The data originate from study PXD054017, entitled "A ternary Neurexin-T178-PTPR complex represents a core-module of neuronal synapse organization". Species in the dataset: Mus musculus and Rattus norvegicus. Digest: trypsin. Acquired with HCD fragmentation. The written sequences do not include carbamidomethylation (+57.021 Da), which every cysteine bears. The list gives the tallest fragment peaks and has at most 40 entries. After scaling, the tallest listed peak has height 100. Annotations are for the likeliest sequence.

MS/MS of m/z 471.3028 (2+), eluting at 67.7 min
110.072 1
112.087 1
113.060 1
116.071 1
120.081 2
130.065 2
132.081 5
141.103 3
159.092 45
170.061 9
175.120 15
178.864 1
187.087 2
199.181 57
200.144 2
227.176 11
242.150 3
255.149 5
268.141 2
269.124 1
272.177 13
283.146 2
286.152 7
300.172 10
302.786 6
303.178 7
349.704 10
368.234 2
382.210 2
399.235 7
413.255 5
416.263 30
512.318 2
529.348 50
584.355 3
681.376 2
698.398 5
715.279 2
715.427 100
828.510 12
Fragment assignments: 175.120 y1; 303.178 y2; 416.263 y3; 529.348 y4; 715.427 y5; 828.510 y6; 227.176 b2; 413.255 b3; 286.152 y2-17; 399.235 y3-17; 512.318 y4-17; 698.398 y5-17; 349.704 y5-17(2+); 199.181 a2; 242.150 int(LQ); 272.177 int(LW-28); 300.172 int(LW); 112.087 imm. R-17; 159.092 imm. W
Peptide candidates:
- LLWLLQR [firm]
Mods: none
Chemical formula: C46H76N12O9
Calculated monoisotopic mass: 940.5858 Da
Explained intensity: 87%
Precursor neutral mass: 940.591 Da